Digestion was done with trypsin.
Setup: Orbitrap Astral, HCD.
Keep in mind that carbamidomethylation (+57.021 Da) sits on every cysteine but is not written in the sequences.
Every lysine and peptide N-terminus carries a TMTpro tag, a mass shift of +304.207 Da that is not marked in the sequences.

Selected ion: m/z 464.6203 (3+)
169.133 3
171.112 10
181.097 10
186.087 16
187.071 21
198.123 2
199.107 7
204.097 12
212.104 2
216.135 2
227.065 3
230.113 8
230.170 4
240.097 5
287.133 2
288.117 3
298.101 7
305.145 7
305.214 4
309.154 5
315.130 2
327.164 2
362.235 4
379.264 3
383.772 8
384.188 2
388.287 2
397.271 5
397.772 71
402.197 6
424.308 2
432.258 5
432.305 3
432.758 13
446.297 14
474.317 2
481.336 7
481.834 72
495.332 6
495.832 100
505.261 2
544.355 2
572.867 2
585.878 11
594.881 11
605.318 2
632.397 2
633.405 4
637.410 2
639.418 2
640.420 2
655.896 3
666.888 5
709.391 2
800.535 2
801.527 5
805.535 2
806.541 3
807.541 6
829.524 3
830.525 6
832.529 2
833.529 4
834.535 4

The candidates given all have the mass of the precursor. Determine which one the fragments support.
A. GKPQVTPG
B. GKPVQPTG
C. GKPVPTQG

C, peptide GKPVPTQG.

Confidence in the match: 0.99
Fragment annotation: 171.112 int PT-28, 181.097 int PT-18, 186.087 y2-18, 187.071 y2-17, 199.107 int PT, 204.097 y2, 212.104 int TQ-18, 230.113 int TQ, 287.133 y3-18, 288.117 y3-17, 305.145 y3, 305.214 whole tag, 309.154 int PTQ-18, 327.164 int PTQ, 362.235 b1, 384.188 y4-18, 397.772 b2^2, 402.197 y4, 446.297 b3^2, 495.832 b4^2, 544.355 b5^2, 585.878 b6-18^2, 594.881 b6^2